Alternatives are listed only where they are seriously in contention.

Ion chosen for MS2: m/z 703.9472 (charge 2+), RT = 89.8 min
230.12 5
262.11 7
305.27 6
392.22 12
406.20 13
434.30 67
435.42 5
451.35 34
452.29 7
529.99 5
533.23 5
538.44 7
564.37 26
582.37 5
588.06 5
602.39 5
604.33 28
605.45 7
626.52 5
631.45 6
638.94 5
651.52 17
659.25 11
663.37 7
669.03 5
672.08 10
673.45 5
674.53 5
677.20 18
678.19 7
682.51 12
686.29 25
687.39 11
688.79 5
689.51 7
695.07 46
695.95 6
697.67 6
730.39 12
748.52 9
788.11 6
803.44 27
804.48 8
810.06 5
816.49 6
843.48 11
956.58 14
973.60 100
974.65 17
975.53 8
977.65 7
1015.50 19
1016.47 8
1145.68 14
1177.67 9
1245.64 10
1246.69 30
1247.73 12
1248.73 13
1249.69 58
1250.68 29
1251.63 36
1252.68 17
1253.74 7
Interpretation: [+304.2071]-EPGAALLK[+304.2071] (very high, 98%)
PTMs: a TMTpro tag on the N-terminus and a TMTpro tag on K8 | Molecular formula: C52[13C]14H113N11[15N]4O17 | Mass error: +0.6 ppm | Intensity explained: 39% | Bond coverage: 5 of 7 | From protein: Zinc finger CCCH domain-containing protein 13 (ZC3H13, Q5T200)
Ions assigned:
451.35 → y1
564.37 → y2
748.52 → y4
973.60 → y7
434.30 → b1
659.25 → b4
730.39 → b5
843.48 → b6
956.58 → b7
406.20 → a1
631.45 → a4
695.07 → parent-18^2+
435.42 → b1 M+1
452.29 → y1 M+1
974.65 → y7 M+1

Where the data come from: Organism of origin: Homo sapiens. Conditions of this sample: strain: HEK293; material: streptavidin pulldown of cell lysate; extract: biotinylated proteins (BASU proximity labelling, streptavidin enrichment); mixed conditions: ZIKV sfRNA-BoxB or control RNA motif, Zika virus or mock infection. Proteolysis was carried out with trypsin. Spectra were acquired by CID fragmentation; the instrument was Q Exactive HF. Fragment m/z values are accurate only to about 0.5.